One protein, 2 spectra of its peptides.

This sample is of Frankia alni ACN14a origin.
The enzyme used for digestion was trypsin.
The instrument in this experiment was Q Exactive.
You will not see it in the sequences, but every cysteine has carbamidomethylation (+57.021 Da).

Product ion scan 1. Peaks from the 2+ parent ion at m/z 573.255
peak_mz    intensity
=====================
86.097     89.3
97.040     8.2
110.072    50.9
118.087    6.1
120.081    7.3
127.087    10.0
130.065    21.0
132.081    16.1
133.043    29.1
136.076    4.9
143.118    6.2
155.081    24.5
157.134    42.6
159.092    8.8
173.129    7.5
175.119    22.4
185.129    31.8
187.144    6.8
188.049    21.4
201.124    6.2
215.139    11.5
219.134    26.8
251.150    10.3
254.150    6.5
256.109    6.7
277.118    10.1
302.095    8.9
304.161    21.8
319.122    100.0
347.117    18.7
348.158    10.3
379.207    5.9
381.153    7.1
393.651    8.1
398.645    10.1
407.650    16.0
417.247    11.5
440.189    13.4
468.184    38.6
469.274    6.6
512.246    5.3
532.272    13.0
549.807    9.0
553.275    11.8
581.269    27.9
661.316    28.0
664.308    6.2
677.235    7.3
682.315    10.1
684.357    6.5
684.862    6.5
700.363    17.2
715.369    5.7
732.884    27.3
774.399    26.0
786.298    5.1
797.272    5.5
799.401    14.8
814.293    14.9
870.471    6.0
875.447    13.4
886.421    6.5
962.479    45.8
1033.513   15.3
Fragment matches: [(118.09, "y1+ +V"), (219.13, "y2+ +T"), (469.27, "y4+ +HI"), (799.40, "y7+ +SDQ"), (347.12, "b2+ +CW"), (677.24, "b5+ +SDQ"), (814.29, "b6+ +H"), (407.65, "b6++"), (201.12, "y2-H2O+"), (797.27, "b6-NH3+"), (398.65, "b6-H2O++"), (133.04, "a1+"), (319.12, "a2+"), (786.30, "a6+"), (379.21, "internal-QHI"), (381.15, "internal-DQH"), (468.18, "internal-SDQH"), (86.10, "imm L/I"), (110.07, "imm H"), (159.09, "imm W")]
Potential peptides:
  CWSDQHITV [99%]
Probable co-eluting peptide: LASTLEDLER (2+, m/z 573.80): y1+ 175.12, b2+ 185.13, y2+ 304.16, y3+ 417.25, y4+ 532.27, y5+ 661.32, y6+ 774.40, y7+ 875.45, y8+ 962.48, y9+ 1033.51

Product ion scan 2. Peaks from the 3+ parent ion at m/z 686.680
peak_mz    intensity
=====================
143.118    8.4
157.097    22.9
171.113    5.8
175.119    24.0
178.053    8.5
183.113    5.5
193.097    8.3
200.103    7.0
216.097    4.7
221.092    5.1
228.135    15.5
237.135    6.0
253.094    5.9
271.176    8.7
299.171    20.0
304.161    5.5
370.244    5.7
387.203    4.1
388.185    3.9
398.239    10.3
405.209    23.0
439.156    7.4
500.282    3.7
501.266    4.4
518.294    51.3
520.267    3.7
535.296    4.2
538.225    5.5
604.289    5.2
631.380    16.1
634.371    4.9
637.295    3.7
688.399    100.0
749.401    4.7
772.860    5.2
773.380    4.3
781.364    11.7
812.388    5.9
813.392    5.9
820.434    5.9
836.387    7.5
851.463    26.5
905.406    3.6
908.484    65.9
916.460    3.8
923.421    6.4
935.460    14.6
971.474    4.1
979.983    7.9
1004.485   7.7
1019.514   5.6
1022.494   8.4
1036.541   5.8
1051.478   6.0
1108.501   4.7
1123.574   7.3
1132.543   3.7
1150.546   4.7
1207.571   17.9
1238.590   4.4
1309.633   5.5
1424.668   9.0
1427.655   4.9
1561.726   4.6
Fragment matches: [(175.12, "y1+ +R"), (304.16, "y2+ +E"), (405.21, "y3+ +T"), (518.29, "y4+ +L"), (631.38, "y5+ +I"), (688.40, "y6+ +G"), (851.46, "y7+ +Y"), (908.48, "y8+ +G"), (1036.54, "y9+ +Q"), (1123.57, "y10+ +S"), (1309.63, "y12+ +AD"), (1424.67, "y13+ +D"), (1561.73, "y14+ +H"), (781.36, "y14++"), (979.98, "y19++"), (157.10, "b2+ +VG"), (228.14, "b3+ +A"), (299.17, "b4+ +A"), (398.24, "b5+ +V"), (634.37, "b7+ +VH"), (749.40, "b8+ +D"), (820.43, "b9+ +A"), (935.46, "b10+ +D"), (1022.49, "b11+ +S"), (1150.55, "b12+ +Q"), (1207.57, "b13+ +G"), (604.29, "b13++"), (1427.66, "b15+ +YG"), (387.20, "y3-H2O+"), (388.19, "y3-NH3+"), (500.28, "y4-H2O+"), (501.27, "y4-NH3+"), (1019.51, "y9-NH3+"), (772.86, "y14-NH3++"), (971.47, "y19-NH3++"), (1004.49, "b11-H2O+"), (1132.54, "b12-H2O+"), (271.18, "a4+"), (370.24, "a5+"), (143.12, "internal-AV-CO"), (171.11, "internal-AV"), (193.10, "internal-GY-CO"), (200.10, "internal-GAA"), (216.10, "internal-SQ"), (221.09, "internal-GY"), (237.14, "internal-VH"), (253.09, "internal-HD"), (439.16, "internal-HDAD")]
Potential peptides:
  VGAAVVHDADSQGYGILTER [99%]

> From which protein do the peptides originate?
CBS domain-containing protein (FRAAL5840, Q0RDJ7).

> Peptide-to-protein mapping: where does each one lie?
VGAAVVHDADSQGYGILTER (32-51), CWSDQHITV (120-128).

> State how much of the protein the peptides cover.
covered=29; length=128 residues; coverage=23%